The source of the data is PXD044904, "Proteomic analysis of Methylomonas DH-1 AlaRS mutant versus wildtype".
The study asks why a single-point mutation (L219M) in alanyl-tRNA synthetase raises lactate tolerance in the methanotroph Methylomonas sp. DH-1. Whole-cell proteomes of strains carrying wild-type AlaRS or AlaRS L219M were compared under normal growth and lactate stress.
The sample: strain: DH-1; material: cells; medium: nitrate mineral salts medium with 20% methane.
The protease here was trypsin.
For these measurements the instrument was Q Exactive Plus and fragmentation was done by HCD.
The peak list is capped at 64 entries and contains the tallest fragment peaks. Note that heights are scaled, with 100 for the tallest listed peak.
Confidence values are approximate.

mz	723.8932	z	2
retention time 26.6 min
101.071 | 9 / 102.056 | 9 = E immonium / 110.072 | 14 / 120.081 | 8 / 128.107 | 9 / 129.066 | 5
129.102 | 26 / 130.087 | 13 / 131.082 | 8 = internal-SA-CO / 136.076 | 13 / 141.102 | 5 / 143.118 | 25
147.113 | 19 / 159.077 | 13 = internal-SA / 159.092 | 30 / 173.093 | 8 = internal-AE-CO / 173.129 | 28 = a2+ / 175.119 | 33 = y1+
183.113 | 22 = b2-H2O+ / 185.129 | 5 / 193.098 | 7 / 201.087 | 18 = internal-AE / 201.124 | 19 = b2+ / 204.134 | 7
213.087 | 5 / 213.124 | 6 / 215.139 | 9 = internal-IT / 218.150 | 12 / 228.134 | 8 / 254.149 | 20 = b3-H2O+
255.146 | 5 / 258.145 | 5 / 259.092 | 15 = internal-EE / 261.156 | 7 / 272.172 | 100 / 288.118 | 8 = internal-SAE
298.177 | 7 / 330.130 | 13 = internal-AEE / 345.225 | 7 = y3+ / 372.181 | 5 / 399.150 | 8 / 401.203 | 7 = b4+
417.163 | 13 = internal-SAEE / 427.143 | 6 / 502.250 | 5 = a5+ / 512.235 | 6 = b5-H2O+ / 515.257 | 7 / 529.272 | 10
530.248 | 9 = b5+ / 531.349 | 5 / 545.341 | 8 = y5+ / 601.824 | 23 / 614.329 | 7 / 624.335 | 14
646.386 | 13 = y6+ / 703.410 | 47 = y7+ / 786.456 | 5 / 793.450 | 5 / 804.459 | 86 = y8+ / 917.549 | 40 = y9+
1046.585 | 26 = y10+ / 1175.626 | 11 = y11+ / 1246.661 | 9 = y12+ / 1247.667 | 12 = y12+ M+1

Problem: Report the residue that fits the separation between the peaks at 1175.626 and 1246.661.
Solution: Measured gap 71.035 versus residue mass 71.037: a match to alanine (A).

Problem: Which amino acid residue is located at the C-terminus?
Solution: R, arginine.

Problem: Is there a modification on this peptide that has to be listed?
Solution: No modification to report.

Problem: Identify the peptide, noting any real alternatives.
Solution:
  LSAEEITGTTVAVR (confidence 99%)

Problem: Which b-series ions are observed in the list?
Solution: b2, b4 and b5.